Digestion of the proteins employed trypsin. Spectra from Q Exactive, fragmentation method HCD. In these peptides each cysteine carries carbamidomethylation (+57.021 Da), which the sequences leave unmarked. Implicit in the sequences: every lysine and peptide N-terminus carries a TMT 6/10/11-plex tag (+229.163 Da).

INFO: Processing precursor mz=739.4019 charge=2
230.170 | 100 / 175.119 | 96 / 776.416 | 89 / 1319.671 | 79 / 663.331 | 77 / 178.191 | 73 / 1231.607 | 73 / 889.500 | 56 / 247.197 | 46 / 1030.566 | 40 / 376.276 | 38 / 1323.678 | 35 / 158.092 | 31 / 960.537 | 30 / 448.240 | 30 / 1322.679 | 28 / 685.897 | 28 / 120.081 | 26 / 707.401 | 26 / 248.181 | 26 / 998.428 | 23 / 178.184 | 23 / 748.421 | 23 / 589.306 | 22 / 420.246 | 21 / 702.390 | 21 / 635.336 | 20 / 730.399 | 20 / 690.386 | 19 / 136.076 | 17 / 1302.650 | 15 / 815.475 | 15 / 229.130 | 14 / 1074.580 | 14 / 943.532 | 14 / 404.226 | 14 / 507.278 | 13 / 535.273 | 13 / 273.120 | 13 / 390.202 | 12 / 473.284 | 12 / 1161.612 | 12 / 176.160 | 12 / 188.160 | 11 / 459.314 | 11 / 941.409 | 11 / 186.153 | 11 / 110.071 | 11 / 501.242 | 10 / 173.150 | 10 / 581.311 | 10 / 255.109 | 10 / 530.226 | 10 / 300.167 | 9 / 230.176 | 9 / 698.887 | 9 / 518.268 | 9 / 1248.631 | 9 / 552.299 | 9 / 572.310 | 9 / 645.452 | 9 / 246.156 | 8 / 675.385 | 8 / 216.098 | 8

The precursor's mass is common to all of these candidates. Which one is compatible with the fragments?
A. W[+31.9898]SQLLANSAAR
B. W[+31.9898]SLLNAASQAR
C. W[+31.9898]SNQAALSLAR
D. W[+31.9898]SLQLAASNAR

A, namely W[+31.9898]SQLLANSAAR. Matching b and y ions: 17 for A, 6 for B, 6 for C and 12 for D.

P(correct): 90%
Assignments:
| m/z | ion |
|---|---|
| 158.092 | y1-17 |
| 175.119 | y1 |
| 216.098 | int. SQ |
| 229.130 | y2-17 |
| 230.170 | intact tag |
| 246.156 | y2 |
| 255.109 | int. ANS-18 |
| 273.120 | int. ANS |
| 300.167 | y3-17 |
| 404.226 | y4 |
| 420.246 | a1 |
| 448.240 | b1 |
| 501.242 | y5-17 |
| 507.278 | a2 |
| 518.268 | y5 |
| 535.273 | b2 |
| 589.306 | y6 |
| 635.336 | a3 |
| 663.331 | b3 |
| 702.390 | y7 |
| 730.399 | prec-18^2+ |
| 748.421 | a4 |
| 776.416 | b4 |
| 815.475 | y8 |
| 889.500 | b5 |
| 943.532 | y9 |
| 960.537 | b6 |
| 1030.566 | y10 |
| 1074.580 | b7 |
| 1161.612 | b8 |